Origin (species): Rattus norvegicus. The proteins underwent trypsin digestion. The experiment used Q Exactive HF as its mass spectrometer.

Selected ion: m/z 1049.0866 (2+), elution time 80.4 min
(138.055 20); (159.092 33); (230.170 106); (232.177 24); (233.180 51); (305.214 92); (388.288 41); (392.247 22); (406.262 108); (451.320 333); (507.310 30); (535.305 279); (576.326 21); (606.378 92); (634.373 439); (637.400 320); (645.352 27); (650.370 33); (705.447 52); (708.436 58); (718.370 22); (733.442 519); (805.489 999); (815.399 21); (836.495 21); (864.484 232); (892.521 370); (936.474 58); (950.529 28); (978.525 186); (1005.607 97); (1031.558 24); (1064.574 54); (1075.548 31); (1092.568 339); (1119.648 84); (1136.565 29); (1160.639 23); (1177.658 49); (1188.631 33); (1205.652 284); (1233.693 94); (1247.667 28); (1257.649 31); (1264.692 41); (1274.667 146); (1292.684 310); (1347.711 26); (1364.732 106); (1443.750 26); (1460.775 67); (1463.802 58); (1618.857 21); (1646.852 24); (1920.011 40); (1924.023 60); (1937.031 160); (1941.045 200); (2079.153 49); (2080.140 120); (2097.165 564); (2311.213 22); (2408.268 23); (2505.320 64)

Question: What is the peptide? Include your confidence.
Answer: (tmtpro)-TEVVMNNLSPAWK(tmtpro) [high, 99%]

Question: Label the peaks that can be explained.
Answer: 451.32 -> y1+, 637.40 -> y2+, 708.44 -> y3+, 805.49 -> y4+, 892.52 -> y5+, 1005.61 -> y6+, 1119.65 -> y7+, 1233.69 -> y8+, 1364.73 -> y9+, 1463.80 -> y10+, 406.26 -> b1+, 535.31 -> b2+, 634.37 -> b3+, 733.44 -> b4+, 864.48 -> b5+, 978.53 -> b6+, 1092.57 -> b7+, 1205.65 -> b8+, 1292.68 -> b9+, 1460.78 -> b11+, 1646.85 -> b12+, 1347.71 -> y9-NH3+, 1075.55 -> b7-NH3+, 1188.63 -> b8-NH3+, 1274.67 -> b9-H2O+, 1443.75 -> b11-NH3+, 507.31 -> a2+, 606.38 -> a3+, 705.45 -> a4+, 950.53 -> a6+, 1064.57 -> a7+, 1177.66 -> a8+, 1264.69 -> a9+, 1618.86 -> a12+, 2097.17 -> p+, 159.09 -> immonium W, 305.21 -> intact tag

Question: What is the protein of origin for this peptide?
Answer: Copine 4 (Cpne4, A0ABK0LVU1), residues 214 to 226.

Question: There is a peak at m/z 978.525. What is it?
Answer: The peak at m/z 978.525 is the ion b6+, which here means the first 6 residues (TEVVMN), charge 1+.